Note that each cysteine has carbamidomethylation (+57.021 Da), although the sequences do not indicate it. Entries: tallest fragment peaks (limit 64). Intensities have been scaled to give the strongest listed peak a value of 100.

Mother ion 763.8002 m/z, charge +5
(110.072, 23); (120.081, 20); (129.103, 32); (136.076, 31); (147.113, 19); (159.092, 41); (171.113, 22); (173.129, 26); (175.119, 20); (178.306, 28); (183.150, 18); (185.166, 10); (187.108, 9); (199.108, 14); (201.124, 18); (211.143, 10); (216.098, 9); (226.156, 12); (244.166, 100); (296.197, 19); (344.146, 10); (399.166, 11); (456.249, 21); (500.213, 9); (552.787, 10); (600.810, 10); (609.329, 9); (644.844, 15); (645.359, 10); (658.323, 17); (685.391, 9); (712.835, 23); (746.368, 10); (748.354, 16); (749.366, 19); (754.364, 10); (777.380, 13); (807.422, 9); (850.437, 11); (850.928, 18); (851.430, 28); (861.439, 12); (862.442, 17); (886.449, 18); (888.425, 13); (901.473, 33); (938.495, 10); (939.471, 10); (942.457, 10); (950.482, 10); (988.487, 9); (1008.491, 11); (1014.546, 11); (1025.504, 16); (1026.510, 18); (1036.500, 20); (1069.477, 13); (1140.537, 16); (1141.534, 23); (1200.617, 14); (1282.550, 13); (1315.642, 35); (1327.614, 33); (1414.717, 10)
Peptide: LSIVDVNNGAQPLYNAAHTHVLAVN(deam)GEIYNHQALR selected as M+2 (0.60) or other (0.40)
Measured neutral mass: 3813.965 Da (M+2 peak)
Fragment annotation:
- 1315.642: y11
- 901.473: y7
- 136.076: Imm-Y
- 173.129: a2
- 110.072: Imm-H
- 175.119: y1
- 296.197: b3-18
- 201.124: b2
- 658.323: y11(2+)
- 1200.617: y10
- 1014.546: y8
- 1414.717: y12
- 600.810: y10(2+)
- 939.471: b18(2+)

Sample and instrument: Enzymatic digestion was performed using trypsin. Acquisition: HCD on Orbitrap Fusion Lumos.